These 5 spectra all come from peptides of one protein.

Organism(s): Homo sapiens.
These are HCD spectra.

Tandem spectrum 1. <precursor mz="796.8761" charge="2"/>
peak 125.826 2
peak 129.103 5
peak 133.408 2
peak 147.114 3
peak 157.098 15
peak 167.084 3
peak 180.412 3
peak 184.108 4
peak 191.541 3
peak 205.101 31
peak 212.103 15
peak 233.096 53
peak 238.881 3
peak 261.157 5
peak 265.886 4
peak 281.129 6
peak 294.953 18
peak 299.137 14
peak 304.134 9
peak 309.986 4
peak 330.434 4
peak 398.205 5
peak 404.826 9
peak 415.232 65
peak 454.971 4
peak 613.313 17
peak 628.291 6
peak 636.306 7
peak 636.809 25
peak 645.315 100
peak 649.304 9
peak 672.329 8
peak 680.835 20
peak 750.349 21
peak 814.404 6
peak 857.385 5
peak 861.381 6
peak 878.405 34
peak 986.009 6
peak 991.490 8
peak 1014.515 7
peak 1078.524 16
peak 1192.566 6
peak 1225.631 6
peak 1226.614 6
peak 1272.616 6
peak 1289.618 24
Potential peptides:
1) TMAPNSLQTSM[+15.9949]PGNK | 0.99
Matched peaks: y1-H2O at 129.10; y1 at 147.11; internal-PN-CO at 184.11; a2 at 205.10; internal-PN at 212.10; b2 at 233.10; y2 at 261.16; internal-PNS at 299.14; b3 at 304.13; y4-NH3 at 398.21; y4 at 415.23; y12-CH4SO²⁺ at 613.31; y12-H2O²⁺ at 636.31; y12²⁺ at 645.32; y6 at 649.30; y13²⁺ at 680.84; y7 at 750.35; y8-CH4SO at 814.40; y8-NH3 at 861.38; y8 at 878.41; y9 at 991.49; y10 at 1078.52; y11 at 1192.57; y12-CH4SO at 1225.63; y12 at 1289.62

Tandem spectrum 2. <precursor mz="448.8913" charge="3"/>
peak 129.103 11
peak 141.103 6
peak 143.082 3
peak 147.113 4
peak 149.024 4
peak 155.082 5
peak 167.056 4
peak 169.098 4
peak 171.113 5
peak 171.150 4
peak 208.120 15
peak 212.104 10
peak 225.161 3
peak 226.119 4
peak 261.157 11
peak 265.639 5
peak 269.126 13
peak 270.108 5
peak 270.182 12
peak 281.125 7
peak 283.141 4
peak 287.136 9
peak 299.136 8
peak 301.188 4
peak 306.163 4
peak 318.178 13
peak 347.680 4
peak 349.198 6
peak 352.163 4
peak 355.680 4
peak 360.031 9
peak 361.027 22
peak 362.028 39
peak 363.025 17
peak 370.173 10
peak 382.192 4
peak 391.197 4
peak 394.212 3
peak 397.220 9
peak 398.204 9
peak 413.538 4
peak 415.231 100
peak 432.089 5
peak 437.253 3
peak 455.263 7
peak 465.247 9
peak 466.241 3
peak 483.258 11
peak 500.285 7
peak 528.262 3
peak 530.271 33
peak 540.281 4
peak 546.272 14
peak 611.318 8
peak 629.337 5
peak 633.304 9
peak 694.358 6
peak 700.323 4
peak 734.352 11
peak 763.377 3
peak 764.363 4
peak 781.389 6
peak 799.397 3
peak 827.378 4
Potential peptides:
1) APNSLQTSMPGNK | 0.99
Matched peaks: y1-H2O at 129.10; a2 at 141.10; y1 at 147.11; internal-PG at 155.08; b2 at 169.10; y4²⁺ at 208.12; internal-PN at 212.10; y2 at 261.16; internal-PGN at 269.13; internal-PNS-H2O at 281.13; b3 at 283.14; internal-PNS at 299.14; y3 at 318.18; b4-H2O at 352.16; b4 at 370.17; y4-H2O at 397.22; y4-NH3 at 398.20; y4 at 415.23; a5 at 455.26; b5-H2O at 465.25; b5 at 483.26; internal-PNSLQ at 540.28; y5 at 546.27; b6 at 611.32; y6 at 633.30; b7-H2O at 694.36; y7 at 734.35; b8-H2O at 781.39; b8 at 799.40

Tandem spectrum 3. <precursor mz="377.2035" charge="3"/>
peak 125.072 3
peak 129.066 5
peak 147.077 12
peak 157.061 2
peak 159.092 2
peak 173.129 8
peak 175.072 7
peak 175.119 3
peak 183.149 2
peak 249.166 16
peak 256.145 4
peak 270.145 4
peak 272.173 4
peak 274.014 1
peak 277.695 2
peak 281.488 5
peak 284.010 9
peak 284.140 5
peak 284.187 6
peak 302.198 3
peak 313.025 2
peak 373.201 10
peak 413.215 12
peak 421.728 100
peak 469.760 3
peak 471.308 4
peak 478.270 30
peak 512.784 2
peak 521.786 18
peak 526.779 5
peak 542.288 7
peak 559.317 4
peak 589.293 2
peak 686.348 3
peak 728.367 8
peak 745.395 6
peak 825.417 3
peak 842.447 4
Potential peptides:
1) SSLPWMRPR | 0.99
Matched peaks: a2 at 147.08; b2-H2O at 157.06; Imm-W at 159.09; b2 at 175.07; y1 at 175.12; internal-PW-CO at 256.15; b3-H2O at 270.15; y2 at 272.17; y6³⁺ at 281.49; internal-PW at 284.14; y5²⁺ at 373.20; y6-NH3²⁺ at 413.22; y6²⁺ at 421.73; y7-NH3²⁺ at 469.76; y7²⁺ at 478.27; y8-H2O²⁺ at 512.78; y8²⁺ at 521.79; y4-NH3 at 542.29; y4 at 559.32; y5-NH3 at 728.37; y5 at 745.40; y6-NH3 at 825.42; y6 at 842.45

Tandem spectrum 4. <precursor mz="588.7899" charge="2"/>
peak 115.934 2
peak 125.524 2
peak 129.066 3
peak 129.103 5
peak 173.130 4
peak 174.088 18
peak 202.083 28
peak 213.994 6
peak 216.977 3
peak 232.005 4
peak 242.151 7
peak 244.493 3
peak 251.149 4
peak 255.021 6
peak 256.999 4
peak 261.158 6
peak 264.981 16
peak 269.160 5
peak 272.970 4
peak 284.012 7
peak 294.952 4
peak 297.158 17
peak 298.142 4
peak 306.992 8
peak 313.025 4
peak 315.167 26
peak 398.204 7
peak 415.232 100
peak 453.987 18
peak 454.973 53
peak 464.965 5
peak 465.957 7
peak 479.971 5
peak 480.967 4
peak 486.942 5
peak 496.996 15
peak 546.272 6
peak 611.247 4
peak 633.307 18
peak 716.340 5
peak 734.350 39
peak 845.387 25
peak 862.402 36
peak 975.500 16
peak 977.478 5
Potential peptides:
1) NSLQTSMPGNK | 0.99
Matched peaks: y1-H2O at 129.10; a2 at 174.09; b2 at 202.08; internal-LQ at 242.15; y2 at 261.16; b3-H2O at 297.16; b3-NH3 at 298.14; b3 at 315.17; y4-NH3 at 398.20; y4 at 415.23; y5 at 546.27; y6 at 633.31; y7-H2O at 716.34; y7 at 734.35; y8-NH3 at 845.39; y8 at 862.40; y9 at 975.50

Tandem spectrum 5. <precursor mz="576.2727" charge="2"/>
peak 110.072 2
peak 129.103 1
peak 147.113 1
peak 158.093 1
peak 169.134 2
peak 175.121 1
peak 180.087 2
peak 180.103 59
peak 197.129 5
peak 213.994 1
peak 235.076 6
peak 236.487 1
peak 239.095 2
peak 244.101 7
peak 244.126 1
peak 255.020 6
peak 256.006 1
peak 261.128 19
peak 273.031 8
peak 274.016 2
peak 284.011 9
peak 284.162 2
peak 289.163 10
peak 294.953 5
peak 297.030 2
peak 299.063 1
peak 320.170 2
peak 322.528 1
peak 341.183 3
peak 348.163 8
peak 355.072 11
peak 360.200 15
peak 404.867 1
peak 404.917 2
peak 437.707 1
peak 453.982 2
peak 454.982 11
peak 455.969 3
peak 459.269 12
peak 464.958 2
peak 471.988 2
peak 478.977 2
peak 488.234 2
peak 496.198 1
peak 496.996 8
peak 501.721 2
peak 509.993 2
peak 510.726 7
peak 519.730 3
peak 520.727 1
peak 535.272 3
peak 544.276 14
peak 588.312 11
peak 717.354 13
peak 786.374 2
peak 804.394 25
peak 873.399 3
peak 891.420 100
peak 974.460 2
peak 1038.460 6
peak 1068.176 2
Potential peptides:
1) IM[+15.9949]SSEEVAGGR | 0.99
Matched peaks: y1-NH3 at 158.09; y1 at 175.12; b2-CH4SO at 197.13; internal-M[+15.9949]S at 235.08; b2 at 261.13; b3-CH4SO at 284.16; y3 at 289.16; a3 at 320.17; b3 at 348.16; y4 at 360.20; y5 at 459.27; y10-H2O²⁺ at 510.73; y10²⁺ at 519.73; precursor-CH4SO²⁺ at 544.28; y6 at 588.31; y7 at 717.35; y8-H2O at 786.37; y8 at 804.39; y9-H2O at 873.40; y9 at 891.42; y10-CH4SO at 974.46; y10 at 1038.46

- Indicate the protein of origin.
  Ameloblastin (AMBN, Q9NP70).

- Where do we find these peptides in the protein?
  SSLPWMRPR (84-92), IMSSEEVAGGR (259-269), TMAPNSLQTSMPGNK (417-431), APNSLQTSMPGNK (419-431), NSLQTSMPGNK (421-431).

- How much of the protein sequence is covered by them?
  The coverage comes to 35 of 447 residues, or 8%.